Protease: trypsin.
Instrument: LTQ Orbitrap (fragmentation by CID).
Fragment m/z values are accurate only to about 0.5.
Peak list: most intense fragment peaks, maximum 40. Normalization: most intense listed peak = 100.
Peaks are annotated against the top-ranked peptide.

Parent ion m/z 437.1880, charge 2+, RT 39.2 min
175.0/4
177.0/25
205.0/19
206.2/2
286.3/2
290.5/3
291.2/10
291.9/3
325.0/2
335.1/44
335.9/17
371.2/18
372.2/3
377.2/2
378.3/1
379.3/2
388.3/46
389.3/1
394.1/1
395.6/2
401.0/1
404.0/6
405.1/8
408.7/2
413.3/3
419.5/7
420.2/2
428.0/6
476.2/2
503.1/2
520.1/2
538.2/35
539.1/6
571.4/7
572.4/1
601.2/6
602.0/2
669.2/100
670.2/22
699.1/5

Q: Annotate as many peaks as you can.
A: 175.0 y(1); 177.0 a(2); 205.0 b(2); 335.1 y(5)++; 371.2 y(3); 372.2 y(3) isotope; 388.3 precursor-H3PO4++; 405.1 b(4)-H3PO4; 408.7 y(6)++; 503.1 b(4); 520.1 y(4)-H2O; 538.2 y(4); 539.1 y(4) isotope; 571.4 y(5)-H3PO4; 572.4 y(5)-H3PO4 isotope; 601.2 b(6)-H3PO4; 669.2 y(5); 670.2 y(5) isotope; 699.1 b(6)

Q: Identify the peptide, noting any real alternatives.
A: GFMS[Phospho]PVR
Match probability: 99%
Next best: -

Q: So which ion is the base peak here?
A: At m/z 669.2: y(5), corresponding to the last 5 residues (MSPVR), charge 1+.

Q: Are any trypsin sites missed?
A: It has none.

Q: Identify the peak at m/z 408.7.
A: m/z 408.7 represents y(6)++, namely the last 6 residues (FMSPVR), charge 2+.